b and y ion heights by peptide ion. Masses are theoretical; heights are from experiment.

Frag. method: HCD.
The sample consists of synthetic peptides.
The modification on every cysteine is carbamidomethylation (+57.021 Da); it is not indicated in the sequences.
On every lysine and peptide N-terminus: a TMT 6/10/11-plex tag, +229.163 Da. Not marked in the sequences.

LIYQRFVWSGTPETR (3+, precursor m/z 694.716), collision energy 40
175.119 67 y1
276.167 81 y2
343.254 100 b1
452.284 14 b5^2
456.338 53 b2
467.225 5 y8^2
502.262 16 y4
525.819 5 b6^2
575.353 7 b7^2
619.402 28 b3
660.331 19 y6
711.908 7 b9^2
740.419 19 b10^2
790.943 14 b11^2
813.905 5 y13^2
870.447 7 y14^2
903.991 7 b13^2
933.442 35 y8
954.514 7 b14^2
1032.511 12 y9
1149.698 2 b7
1179.579 19 y10

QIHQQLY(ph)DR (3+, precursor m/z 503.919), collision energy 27
175.119 65 y1
290.146 9 y2
304.690 46 b3^2
323.633 6 y4^2
358.229 12 b1
368.719 86 b4^2
387.663 6 y5^2
432.748 70 b5^2
451.692 27 y6^2
471.313 23 b2
489.290 14 b6^2
520.221 17 y7^2
533.176 41 y3
608.372 100 b3
610.805 9 b7^2
646.260 60 y4
668.318 65 b8^2
736.430 9 b4
774.318 15 y5
902.377 6 y6

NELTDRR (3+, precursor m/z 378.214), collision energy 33
166.114 100 y2^2
175.119 42 y1
223.627 6 y3^2
274.151 4 y4^2
330.693 31 y5^2
331.220 7 y2
344.213 32 b1
395.214 5 y6^2
446.247 4 y3
473.256 86 b2
479.761 10 b6^2
547.295 3 y4
586.340 14 b3
802.414 20 b5

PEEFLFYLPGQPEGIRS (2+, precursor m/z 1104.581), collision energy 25
262.151 9 y2
432.257 36 y4
456.266 26 b2
585.308 35 b3
658.352 29 y6
732.377 34 b4
845.461 44 b5
940.485 100 y9
941.473 40 y16^2
992.529 34 b6
1052.059 14 b16^2
1053.569 39 y10
1155.592 35 b7
1216.632 18 y11
1268.676 52 b8
1363.700 20 y12

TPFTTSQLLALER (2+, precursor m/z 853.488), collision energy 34
175.119 27 y1
304.162 3 y2
331.218 100 b1
417.246 3 y3
488.283 6 y4
575.339 5 b3
601.367 4 y5
676.387 4 b4
688.383 4 y12^2
714.451 3 y6
777.434 4 b5
842.509 3 y7
864.466 2 b6
929.541 5 y8
992.525 6 b7
1030.589 6 y9
1105.609 5 b8
1131.637 7 y10
1218.693 3 b9
1278.705 3 y11
1289.730 3 b10
1375.758 46 y12
1402.814 1 b11
1531.857 2 b12

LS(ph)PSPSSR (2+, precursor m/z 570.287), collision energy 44
175.119 85 y1
262.151 15 y2
343.254 65 b1
349.183 5 y3
446.236 57 y4
510.253 6 b2
533.268 8 y5
630.321 100 y6
694.337 1 b4

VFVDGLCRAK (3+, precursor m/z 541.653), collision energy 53
302.211 3 y3^2
329.239 100 b1
376.276 45 y1
447.313 60 y2
467.279 15 y6^2
476.307 80 b2
575.375 19 b3
690.402 39 b4
747.424 24 b5
860.508 2 b6
933.550 4 y6
1048.577 2 y7